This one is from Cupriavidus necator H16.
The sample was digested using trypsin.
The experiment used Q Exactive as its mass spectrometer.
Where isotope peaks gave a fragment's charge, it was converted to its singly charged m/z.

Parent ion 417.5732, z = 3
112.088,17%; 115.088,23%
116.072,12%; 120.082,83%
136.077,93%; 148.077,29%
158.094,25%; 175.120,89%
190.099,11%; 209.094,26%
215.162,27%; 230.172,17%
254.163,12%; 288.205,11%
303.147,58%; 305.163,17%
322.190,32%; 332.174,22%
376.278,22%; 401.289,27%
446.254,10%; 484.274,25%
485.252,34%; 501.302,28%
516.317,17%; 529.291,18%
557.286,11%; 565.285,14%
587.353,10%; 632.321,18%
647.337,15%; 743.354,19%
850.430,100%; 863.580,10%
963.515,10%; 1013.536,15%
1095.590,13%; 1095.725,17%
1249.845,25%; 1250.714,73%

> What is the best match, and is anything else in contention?
(tmt)-RDYADLLR - confident

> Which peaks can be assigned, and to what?
imm R-NH3 112.09, imm Y 136.08, y1-NH3 158.09, y1 175.12, intact tag 230.17, y2 288.21, y3 401.29, b2-NH3 484.27, b2 501.30, y4 516.32, y5 587.35, b3-NH3 647.34, b5 850.43, b6 963.52, p 1250.71

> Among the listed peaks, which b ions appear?
b2, b5 and b6.

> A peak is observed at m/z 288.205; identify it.
Peak m/z 288.205 -> y2: the last 2 residues (LR), charge 1+.